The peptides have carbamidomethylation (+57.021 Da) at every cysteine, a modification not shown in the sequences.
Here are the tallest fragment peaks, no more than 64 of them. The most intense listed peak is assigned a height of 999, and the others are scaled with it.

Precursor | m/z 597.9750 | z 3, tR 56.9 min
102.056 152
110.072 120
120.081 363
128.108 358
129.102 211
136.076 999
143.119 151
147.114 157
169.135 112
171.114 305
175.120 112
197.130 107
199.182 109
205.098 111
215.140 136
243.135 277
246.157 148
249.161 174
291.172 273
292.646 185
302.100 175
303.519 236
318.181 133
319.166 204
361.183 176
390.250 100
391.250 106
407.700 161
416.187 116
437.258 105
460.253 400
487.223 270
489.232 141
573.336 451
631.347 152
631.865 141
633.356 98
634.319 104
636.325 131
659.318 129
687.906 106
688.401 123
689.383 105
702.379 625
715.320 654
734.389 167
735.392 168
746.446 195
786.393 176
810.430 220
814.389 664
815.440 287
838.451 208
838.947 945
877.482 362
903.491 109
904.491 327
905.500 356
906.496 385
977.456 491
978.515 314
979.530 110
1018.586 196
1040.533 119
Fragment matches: 246.157 y2 +RA | 361.183 y3 +D | 460.253 y4 +V | 573.336 y5 +L | 702.379 y6 +E | 978.515 y8 +YL | 416.187 b4 | 487.223 b5 +A | 292.646 b6++ +P | 715.320 b7 +M | 814.389 b8 +V | 407.700 b8++ | 977.456 b9 +Y | 489.232 b9++ | 786.393 a8 | 102.056 imm. E | 136.076 imm. Y
ID: RGDSAPMVYLELVDRA
Estimated confidence: confident, 99%
Formula: C77H126N22O25S
Calculated monoisotopic mass: 1790.8985 Da
Mass error: +2.6 ppm
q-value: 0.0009
Observed mass: 1790.903 Da

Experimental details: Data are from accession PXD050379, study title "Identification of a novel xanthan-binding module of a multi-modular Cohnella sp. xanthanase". Sample origin: Cohnella sp. The sample: strain: 56 VKM B-36720; genome: JAZDQE000000000; material: culture supernatant (secretome); extract: in-gel tryptic digest. Proteins were digested with trypsin. Acquisition: HCD on Q Exactive HF.